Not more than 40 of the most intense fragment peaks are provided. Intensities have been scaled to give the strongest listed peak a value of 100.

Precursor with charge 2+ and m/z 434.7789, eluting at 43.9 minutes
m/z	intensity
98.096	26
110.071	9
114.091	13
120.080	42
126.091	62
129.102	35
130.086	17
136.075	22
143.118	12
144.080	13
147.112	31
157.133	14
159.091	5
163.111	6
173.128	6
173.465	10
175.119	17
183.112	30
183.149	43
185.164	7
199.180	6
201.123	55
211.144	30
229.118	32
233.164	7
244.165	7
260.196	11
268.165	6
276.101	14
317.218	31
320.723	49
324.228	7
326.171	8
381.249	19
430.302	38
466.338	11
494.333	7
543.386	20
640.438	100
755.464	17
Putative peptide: IDPLIGLK 80%; else IDPLLGLK 15%
Annotated peaks, assuming the first:
98.096	26	unknown
110.071	9	unknown
114.091	13	unknown
120.080	42	unknown
126.091	62	unknown
129.102	35	y1-H2O
130.086	17	y1-NH3
136.075	22	unknown
143.118	12	unknown
144.080	13	unknown
147.112	31	y1
157.133	14	unknown
159.091	5	unknown
163.111	6	unknown
173.128	6	unknown
173.465	10	unknown
175.119	17	unknown
183.112	30	unknown
183.149	43	internal-PL-CO
185.164	7	unknown
199.180	6	unknown
201.123	55	a2
211.144	30	internal-PL
229.118	32	b2
233.164	7	unknown
244.165	7	unknown
260.196	11	y2
268.165	6	unknown
276.101	14	unknown
317.218	31	y3
320.723	49	y6++
324.228	7	internal-PLI
326.171	8	b3
381.249	19	internal-PLIG
430.302	38	y4
466.338	11	unknown
494.333	7	internal-PLIGL
543.386	20	y5
640.438	100	y6
755.464	17	y7

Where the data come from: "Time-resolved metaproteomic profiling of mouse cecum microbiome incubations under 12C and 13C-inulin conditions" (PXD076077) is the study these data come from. Enzyme: trypsin. Spectra were acquired by HCD fragmentation; the instrument was Orbitrap Fusion.